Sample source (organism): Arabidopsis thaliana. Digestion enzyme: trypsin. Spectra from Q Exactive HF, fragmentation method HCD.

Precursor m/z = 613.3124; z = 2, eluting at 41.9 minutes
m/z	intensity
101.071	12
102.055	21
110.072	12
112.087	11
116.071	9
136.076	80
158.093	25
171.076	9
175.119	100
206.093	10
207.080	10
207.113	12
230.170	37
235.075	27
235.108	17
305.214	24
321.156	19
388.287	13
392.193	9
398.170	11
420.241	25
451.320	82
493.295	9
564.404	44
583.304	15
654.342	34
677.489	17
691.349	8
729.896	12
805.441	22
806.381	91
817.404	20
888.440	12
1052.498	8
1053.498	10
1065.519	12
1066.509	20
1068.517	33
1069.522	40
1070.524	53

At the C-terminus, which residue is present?
Residue: arginine (R).

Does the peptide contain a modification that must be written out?
Yes. Reportable: a TMTpro tag on the N-terminus.

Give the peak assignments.
175.119 y1 +R, 806.381 y6, 420.241 b1 +[TMTpro]-D, 583.304 b2 +Y, 654.342 b3 +A, 817.404 b4 +Y, 888.440 b5 +A, 158.093 y1-NH3, 321.156 y2-NH3, 392.193 y3-NH3, 207.113 internal-YA-CO, 235.108 internal-YA, 398.170 internal-YAY, 112.087 imm R-NH3, 136.076 imm Y, 305.214 cleaved tag

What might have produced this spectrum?
[TMTpro]-DYAYAYR, 99%

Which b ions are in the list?
b1, b2, b3, b4 and b5.

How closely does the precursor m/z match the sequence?
+0.2 ppm, based on a calculated m/z of 613.3123.